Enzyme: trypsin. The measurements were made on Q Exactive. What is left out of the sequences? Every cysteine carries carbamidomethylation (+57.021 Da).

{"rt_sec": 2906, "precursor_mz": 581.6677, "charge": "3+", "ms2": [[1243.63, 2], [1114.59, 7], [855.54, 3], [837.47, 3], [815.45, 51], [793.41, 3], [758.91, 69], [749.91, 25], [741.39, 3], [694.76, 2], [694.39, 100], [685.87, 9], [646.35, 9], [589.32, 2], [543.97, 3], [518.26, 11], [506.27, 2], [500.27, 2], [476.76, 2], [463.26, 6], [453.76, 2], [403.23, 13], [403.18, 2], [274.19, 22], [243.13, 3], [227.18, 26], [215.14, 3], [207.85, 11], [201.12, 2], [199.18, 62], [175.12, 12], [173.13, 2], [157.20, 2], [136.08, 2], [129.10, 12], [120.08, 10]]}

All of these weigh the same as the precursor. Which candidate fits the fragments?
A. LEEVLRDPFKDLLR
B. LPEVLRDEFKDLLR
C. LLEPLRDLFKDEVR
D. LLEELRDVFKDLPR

Candidate C. Matched b and y ions per candidate: 4 for A, 3 for B, 12 for C and 6 for D.

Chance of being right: 99%
Fragment assignments: 694.39 is y11²⁺, 758.91 is y12²⁺, 199.18 is a2, 815.45 is y13²⁺, 227.18 is b2, 749.91 is y12-H2O²⁺, 274.19 is y2, 403.23 is y3, 175.12 is y1, 518.26 is y4, 120.08 is imm F, 646.35 is y5, 685.87 is y11-NH3²⁺, 463.26 is y11³⁺, 215.14 is internal LE-CO, 543.97 is y13³⁺, 243.13 is internal LE, 793.41 is y6, 453.76 is y7²⁺, 589.32 is y9²⁺